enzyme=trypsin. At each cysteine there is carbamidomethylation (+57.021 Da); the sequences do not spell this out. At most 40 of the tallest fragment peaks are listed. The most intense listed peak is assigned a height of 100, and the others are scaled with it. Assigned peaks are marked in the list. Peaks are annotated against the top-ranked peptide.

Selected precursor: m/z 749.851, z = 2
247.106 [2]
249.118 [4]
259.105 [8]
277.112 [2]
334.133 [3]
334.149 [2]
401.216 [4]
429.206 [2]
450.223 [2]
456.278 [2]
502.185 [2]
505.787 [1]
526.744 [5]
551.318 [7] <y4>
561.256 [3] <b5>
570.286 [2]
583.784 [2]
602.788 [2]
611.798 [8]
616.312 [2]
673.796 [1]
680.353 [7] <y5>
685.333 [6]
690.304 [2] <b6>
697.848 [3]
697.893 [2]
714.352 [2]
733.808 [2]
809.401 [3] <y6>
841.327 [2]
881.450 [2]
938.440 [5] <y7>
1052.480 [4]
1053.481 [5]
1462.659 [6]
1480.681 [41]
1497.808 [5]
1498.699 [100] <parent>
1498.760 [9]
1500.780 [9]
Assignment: DFGIQEEEFKEK
Posterior probability: 90%
Other contenders: none
Molecular formula: C67H99N15O24
Bond coverage: 4 of 11
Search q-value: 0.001
Measured neutral mass: 1497.687 Da
Order not fixed by the main ion series: D1-Q5, F9-K12